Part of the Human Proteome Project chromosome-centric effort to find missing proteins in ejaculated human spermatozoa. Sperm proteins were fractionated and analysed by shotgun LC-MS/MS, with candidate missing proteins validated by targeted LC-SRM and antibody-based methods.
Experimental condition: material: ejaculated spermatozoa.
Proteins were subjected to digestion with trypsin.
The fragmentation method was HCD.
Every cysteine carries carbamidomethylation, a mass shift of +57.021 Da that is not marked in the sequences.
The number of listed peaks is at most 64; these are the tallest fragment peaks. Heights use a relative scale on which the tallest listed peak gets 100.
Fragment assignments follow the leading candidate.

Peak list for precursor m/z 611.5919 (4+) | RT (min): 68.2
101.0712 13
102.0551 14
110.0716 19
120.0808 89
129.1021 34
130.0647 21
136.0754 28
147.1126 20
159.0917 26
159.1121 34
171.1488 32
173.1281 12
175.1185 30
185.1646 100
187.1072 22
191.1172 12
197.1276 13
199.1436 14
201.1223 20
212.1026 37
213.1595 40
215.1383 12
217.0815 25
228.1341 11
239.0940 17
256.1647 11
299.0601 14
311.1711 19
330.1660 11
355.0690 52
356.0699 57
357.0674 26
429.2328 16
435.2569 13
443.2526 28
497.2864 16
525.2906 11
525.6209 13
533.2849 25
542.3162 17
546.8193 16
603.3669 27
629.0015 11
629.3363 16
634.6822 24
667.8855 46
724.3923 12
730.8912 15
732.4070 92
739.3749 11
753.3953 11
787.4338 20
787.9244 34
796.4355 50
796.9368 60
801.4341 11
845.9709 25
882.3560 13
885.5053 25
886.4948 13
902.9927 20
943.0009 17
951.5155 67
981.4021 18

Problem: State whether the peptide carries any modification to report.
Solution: None.

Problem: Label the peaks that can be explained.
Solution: 101.0712 immonium Q, 102.0551 immonium E, 110.0716 immonium H, 173.1281 int VT-CO, 175.1185 y1, 185.1646 a2, 201.1223 int VT, 212.1026 int PN, 213.1595 b2, 217.0815 int TD, 228.1341 int VQ, 311.1711 int PNV, 330.1660 int TDL, 429.2328 b4, 497.2864 y8++, 542.3162 b5, 546.8193 y9++, 603.3669 y10++, 634.6822 y16+++, 667.8855 y11++, 732.4070 y12++, 787.4338 y13-H2O++, 787.9244 y13-NH3++, 796.4355 y13++, 796.9368 y13++ M+1, 845.9709 y14++, 902.9927 y15++, 943.0009 y16-NH3++, 951.5155 y16++

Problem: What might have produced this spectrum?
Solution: LVTDLPNVQEEIVNIHNALRR (very strong)